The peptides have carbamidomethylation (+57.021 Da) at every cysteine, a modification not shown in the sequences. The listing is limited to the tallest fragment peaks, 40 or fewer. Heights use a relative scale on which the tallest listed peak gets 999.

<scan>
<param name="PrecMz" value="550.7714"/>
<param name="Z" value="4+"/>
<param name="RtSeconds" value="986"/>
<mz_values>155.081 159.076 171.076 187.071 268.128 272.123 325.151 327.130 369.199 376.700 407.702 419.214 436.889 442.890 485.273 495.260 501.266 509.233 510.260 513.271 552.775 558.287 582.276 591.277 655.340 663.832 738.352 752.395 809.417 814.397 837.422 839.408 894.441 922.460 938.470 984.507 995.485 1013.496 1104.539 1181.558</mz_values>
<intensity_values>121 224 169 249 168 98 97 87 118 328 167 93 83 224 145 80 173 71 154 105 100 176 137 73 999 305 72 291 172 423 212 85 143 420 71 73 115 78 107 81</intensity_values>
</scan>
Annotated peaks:
mz,ion
155.081,internal GP
159.076,a2
171.076,internal P(+15.99)G
187.071,b2
268.128,internal GPP(+15.99)
325.151,internal GPP(+15.99)G
327.130,b4-H2O
376.700,y8++
501.266,y5
509.233,internal PGPAGE
510.260,y11++
558.287,y6
582.276,b13-H2O++
591.277,b13++
655.340,y7
752.395,y8
809.417,y9
839.408,b9
922.460,y10
1181.558,b13
Candidates, best first:
  GETGPAGRP(+15.99)GEVGPP(+15.99)GPPGPAGEK | 35%
Precursor neutral mass: 2199.056 Da

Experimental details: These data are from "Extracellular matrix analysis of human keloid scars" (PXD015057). Organism of origin: Homo sapiens. Sample details: material: dermis (de-epithelialized skin); extract: 4 M guanidine hydrochloride (integral ECM fraction). Protease used: trypsin. Spectra were acquired on Q Exactive.